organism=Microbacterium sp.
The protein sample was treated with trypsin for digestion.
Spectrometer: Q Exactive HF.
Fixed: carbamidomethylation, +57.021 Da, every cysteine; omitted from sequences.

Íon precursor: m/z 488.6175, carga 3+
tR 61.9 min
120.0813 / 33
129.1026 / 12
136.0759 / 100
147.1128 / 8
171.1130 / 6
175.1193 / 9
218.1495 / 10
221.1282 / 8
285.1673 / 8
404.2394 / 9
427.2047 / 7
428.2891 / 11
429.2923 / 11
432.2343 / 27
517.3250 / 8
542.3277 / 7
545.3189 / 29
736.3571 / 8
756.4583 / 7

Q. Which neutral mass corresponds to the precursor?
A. (m/z − 1.00728) × 3 = 1462.831 Da.

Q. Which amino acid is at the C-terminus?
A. K, lysine.

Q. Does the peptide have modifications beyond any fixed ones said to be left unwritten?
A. None.

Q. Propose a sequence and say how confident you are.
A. RQFLYTLNPLAK [confident]

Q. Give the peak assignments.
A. 147.1128 [y1 +K]; 218.1495 [y2 +A]; 428.2891 [y4 +PL]; 542.3277 [y5 +N]; 756.4583 [y7 +TL]; 285.1673 [b2 +RQ]; 432.2343 [b3 +F]; 545.3189 [b4 +L]; 129.1026 [y1-H2O]; 404.2394 [a3]; 517.3250 [a4]; 120.0813 [imm(F)]; 136.0759 [imm(Y)]

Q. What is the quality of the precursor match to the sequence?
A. The computed m/z is 488.6172; the error is therefore +0.7 ppm.